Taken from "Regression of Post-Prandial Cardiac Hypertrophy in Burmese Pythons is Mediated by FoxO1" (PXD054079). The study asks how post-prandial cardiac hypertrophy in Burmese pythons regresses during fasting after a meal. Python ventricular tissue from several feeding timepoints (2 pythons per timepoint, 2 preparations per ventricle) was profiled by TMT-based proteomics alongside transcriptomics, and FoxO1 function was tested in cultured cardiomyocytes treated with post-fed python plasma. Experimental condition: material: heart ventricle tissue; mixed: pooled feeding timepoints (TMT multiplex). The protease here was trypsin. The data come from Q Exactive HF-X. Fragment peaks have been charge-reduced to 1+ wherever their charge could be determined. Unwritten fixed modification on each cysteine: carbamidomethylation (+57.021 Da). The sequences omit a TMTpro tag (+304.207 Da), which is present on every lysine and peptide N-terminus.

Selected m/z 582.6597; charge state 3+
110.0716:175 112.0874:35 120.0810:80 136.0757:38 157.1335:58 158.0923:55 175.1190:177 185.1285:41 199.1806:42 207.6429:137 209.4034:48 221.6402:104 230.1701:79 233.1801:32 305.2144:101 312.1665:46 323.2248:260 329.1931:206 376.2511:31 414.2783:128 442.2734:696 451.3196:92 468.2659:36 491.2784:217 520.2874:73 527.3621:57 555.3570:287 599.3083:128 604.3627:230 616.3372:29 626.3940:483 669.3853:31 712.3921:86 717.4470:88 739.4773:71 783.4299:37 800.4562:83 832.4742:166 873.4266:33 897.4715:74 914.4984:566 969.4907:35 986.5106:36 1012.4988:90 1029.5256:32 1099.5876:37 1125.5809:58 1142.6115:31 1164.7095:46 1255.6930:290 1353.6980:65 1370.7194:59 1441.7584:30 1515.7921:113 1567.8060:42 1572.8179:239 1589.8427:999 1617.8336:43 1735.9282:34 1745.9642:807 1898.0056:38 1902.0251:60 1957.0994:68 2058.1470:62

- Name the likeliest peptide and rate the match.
  ADILDNALMRPGR (prob. 0.99)

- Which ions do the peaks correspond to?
  175.1190 → y1
329.1931 → y3
616.3372 → y5
800.4562 → y7
914.4984 → y8
1029.5256 → y9
1142.6115 → y10
1255.6930 → y11
1370.7194 → y12
376.2511 → b1
491.2784 → b2
604.3627 → b3
717.4470 → b4
832.4742 → b5
158.0923 → y1-NH3
312.1665 → y3-NH3
468.2659 → y4-NH3
599.3083 → y5-NH3
712.3921 → y6-NH3
783.4299 → y7-NH3
897.4715 → y8-NH3
1012.4988 → y9-NH3
1125.5809 → y10-NH3
1353.6980 → y12-NH3
1745.9642 → precursor
112.0874 → imm(R-NH3)
305.2144 → whole tag

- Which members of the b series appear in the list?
  b1, b2, b3, b4 and b5.

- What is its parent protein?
  Paraplegin (SPG7, A0A9F2R0X7), residues 393 to 405.

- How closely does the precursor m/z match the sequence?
  Referenced to the computed m/z of 582.6599, the error is -0.3 ppm.

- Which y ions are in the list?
  y1, y3, y5, y7, y8, y9, y10, y11 and y12.